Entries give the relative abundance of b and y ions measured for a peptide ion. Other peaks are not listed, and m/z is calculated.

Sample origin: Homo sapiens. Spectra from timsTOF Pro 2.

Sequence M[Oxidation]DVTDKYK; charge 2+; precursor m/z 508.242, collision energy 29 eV
m/z 263.0696, intensità 84 b2; m/z 310.1761, intensità 72 y2; m/z 362.1380, intensità 100 b3; m/z 438.2711, intensità 89 y3; m/z 463.1857, intensità 9 b4; m/z 553.2980, intensità 65 y4
m/z 578.2126, intensità 62 b5; m/z 654.3457, intensità 82 y5; m/z 706.3076, intensità 60 b6; m/z 753.4141, intensità 96 y6; m/z 868.4411, intensità 60 y7; m/z 869.3710, intensità 87 b7

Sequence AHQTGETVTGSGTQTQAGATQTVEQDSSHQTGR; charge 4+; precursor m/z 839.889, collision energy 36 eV
m/z 438.2096, intensità 50 b4; m/z 461.2467, intensità 48 y4; m/z 463.2223, intensità 50 b9 2+; m/z 598.3056, intensità 35 y5; m/z 614.2836, intensità 43 b13 2+; m/z 624.2736, intensità 27 b6
m/z 672.8105, intensità 38 y12 2+; m/z 678.3129, intensità 92 b14 2+; m/z 725.3213, intensità 55 b7; m/z 728.8368, intensità 51 b15 2+; m/z 772.3696, intensità 8 y7; m/z 787.3637, intensità 38 y14 2+
m/z 824.3897, intensità 45 b8; m/z 828.3846, intensità 18 b17 2+; m/z 851.3930, intensità 84 y16 2+; m/z 856.8954, intensità 54 b18 2+; m/z 886.9116, intensità 75 y17 2+; m/z 887.3966, intensità 30 y8
m/z 925.4374, intensità 25 b9; m/z 942.9377, intensità 32 b20 2+; m/z 950.9408, intensità 38 y18 2+; m/z 982.4589, intensità 7 b10; m/z 1001.4647, intensità 100 y19 2+; m/z 1057.4908, intensità 50 b22 2+
m/z 1065.4939, intensità 90 y20 2+; m/z 1069.4908, intensità 31 b11; m/z 1116.0178, intensità 63 y21 2+; m/z 1126.5123, intensità 28 b12; m/z 1227.5601, intensità 17 b13; m/z 1267.0791, intensità 21 y25 2+
m/z 1316.6133, intensità 37 y26 2+

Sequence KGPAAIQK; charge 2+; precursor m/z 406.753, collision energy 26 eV
m/z 388.2554, intensità 64 y3; m/z 425.2507, intensità 92 b5; m/z 459.2926, intensità 100 y4; m/z 530.3297, intensità 53 y5; m/z 538.3348, intensità 68 b6; m/z 627.3824, intensità 89 y6
m/z 666.3933, intensità 52 b7; m/z 684.4039, intensità 77 y7

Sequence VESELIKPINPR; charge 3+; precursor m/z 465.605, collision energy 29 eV
m/z 362.7269, intensità 22 y6 2+; m/z 386.2146, intensità 13 y3; m/z 499.2987, intensità 17 y4; m/z 540.3322, intensità 18 y9 2+; m/z 583.8482, intensità 16 y10 2+; m/z 596.3515, intensità 100 y5
m/z 648.3695, intensità 37 y11 2+; m/z 724.4464, intensità 62 y6; m/z 837.5305, intensità 21 y7; m/z 950.6146, intensità 13 y8; m/z 1079.6571, intensità 5 y9; m/z 1166.6892, intensità 7 y10

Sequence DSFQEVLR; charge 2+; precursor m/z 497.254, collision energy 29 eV
m/z 288.2030, intensità 15 y2; m/z 350.1347, intensità 20 b3; m/z 387.2714, intensità 14 y3; m/z 478.1932, intensità 15 b4; m/z 516.3140, intensità 42 y4; m/z 607.2358, intensità 12 b5
m/z 644.3726, intensità 100 y5; m/z 791.4410, intensità 80 y6; m/z 878.4730, intensità 7 y7